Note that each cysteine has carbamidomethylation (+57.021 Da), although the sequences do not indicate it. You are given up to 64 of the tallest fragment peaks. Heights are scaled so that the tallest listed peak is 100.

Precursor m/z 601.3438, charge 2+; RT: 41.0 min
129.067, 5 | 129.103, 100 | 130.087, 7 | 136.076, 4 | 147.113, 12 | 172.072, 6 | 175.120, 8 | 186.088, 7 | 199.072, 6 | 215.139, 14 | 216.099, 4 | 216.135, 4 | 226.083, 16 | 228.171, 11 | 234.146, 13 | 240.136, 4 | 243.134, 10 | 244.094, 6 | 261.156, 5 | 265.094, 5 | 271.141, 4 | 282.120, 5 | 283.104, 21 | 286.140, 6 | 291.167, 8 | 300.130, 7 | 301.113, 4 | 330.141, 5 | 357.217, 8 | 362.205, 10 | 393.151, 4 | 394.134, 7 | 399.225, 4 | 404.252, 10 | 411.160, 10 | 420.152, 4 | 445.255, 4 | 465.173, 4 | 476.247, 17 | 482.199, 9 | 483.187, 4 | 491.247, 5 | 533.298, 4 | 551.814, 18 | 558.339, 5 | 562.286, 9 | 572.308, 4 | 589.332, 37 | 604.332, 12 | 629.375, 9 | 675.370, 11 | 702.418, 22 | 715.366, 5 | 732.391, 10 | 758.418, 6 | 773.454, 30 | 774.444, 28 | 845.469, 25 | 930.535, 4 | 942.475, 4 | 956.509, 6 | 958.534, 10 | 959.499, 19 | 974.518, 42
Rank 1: VKELQAELGSK (0.99)
Mods: none
Theoretical neutral mass: 1200.6714 Da
Explained intensity: 41%
Order not shown by the fragments: none
Fragment assignments: 129.103 = y1-H2O, 130.087 = y1-NH3, 147.113 = y1, 216.135 = y2-H2O, 228.171 = b2, 234.146 = y2, 291.167 = y3, 357.217 = b3, 404.252 = y4, 533.298 = y5, 551.814 = y10(2+), 604.332 = y6, 715.366 = y7-NH3, 732.391 = y7, 845.469 = y8, 956.509 = y9-H2O, 974.518 = y9
Likely interfering peptide: LENSEALQAAR [z=2] - 175.120 = y1, 243.134 = b2, 445.255 = y4, 558.339 = y5, 629.375 = y6, 758.418 = y7, 959.499 = y9

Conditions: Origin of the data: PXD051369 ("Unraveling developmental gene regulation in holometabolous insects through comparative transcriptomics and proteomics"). organism=Bombyx mori. enzyme=trypsin. Instrument: Orbitrap Exploris 480; fragmentation: HCD.